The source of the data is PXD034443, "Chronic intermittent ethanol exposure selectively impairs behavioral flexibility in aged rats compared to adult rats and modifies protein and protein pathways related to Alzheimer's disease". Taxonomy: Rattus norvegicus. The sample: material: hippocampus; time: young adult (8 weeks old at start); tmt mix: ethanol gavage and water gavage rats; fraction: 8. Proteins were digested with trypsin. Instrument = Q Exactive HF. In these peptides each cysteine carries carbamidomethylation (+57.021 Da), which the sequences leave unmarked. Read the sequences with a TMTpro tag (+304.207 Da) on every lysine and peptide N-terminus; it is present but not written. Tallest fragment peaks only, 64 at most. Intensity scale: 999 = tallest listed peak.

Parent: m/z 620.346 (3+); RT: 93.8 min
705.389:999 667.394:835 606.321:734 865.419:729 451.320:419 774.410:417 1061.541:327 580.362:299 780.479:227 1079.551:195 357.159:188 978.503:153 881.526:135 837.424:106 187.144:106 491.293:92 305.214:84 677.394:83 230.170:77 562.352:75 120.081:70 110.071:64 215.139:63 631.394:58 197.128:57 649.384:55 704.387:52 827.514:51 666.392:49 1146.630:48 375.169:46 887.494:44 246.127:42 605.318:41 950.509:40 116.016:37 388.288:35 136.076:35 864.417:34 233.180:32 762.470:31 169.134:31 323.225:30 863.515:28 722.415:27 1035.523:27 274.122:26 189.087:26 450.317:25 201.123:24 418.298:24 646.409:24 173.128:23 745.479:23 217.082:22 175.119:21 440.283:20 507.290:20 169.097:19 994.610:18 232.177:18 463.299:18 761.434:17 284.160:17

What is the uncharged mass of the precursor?
The expression (m/z − 1.00728) × 3 evaluates to 1858.016 Da.

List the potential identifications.
WDVCLTLSEK
Estimated confidence: 99%

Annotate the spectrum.
173.128 internal-LS-CO; 187.144 internal-LT-CO; 189.087 internal-SE-CO; 197.128 internal-LT-H2O; 201.123 internal-LS; 215.139 internal-LT; 217.082 internal-SE; 246.127 internal-CL-CO; 274.122 internal-CL; 305.214 intact tag; 357.159 internal-CLT-H2O; 375.169 internal-CLT; 451.320 y1; 463.299 a1; 491.293 b1; 562.352 y2-H2O; 580.362 y2; 606.321 b2; 649.384 y3-H2O; 667.394 y3; 677.394 a3; 705.389 b3; 762.470 y4-H2O; 780.479 y4; 837.424 a4; 863.515 y5-H2O; 865.419 b4; 881.526 y5; 950.509 a5; 978.503 b5; 994.610 y6; 1061.541 b6-H2O; 1079.551 b6

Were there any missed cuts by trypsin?
None present.

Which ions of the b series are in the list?
b1, b2, b3, b4, b5 and b6.